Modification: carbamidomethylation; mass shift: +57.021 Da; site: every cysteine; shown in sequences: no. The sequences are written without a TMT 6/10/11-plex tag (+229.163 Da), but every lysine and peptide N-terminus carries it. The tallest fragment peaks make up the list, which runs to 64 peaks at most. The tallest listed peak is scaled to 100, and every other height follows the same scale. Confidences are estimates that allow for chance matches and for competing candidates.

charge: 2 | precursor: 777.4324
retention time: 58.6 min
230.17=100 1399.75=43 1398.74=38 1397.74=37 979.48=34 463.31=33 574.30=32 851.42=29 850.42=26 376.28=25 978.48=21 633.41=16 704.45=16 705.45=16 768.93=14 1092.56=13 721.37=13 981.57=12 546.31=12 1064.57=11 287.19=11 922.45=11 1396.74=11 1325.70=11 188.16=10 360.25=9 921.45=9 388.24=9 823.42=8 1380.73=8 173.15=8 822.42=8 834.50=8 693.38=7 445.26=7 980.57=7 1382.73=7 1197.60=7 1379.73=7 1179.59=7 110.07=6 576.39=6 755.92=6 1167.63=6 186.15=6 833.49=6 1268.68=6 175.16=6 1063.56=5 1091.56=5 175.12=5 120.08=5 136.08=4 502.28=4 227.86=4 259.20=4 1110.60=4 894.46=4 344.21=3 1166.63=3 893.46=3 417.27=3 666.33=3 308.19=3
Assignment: GTGEFEAGISK - 99%
Modified residues: only the fixed ones; Formula: C63[13C]8H114N14[15N]2O22; Calculated mass: 1552.8503 Da; Mass error: -0.0 ppm; Matched intensity: 50%
Peaks accounted for: immonium F = 120.08, whole tag = 230.17, a1 = 259.20, b1 = 287.19, y5-NH3 2+ = 344.21, a2 = 360.25, y1 = 376.28, b2 = 388.24, a3 = 417.27, b3 = 445.26, y2 = 463.31, a4 = 546.31, b4 = 574.30, y3 = 576.39, y4 = 633.41, a5 = 693.38, y5 = 704.45, b5 = 721.37, a6 = 822.42, y6 = 833.49, b6 = 850.42, a7 = 893.46, a7 isotope = 894.46, b7 = 921.45, b8 = 978.48, y7 = 980.57, a9 = 1063.56, b9 = 1091.56, y9 = 1166.63

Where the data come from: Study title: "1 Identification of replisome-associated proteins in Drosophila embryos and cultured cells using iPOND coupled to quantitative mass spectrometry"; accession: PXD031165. The sample derives from Drosophila melanogaster. Experimental condition: extract: iPOND streptavidin pull-down of EdU-labelled nascent chromatin; multiplexed conditions: EdU pulse and thymidine chase replicates. Enzyme: trypsin. Fragmentation type: HCD.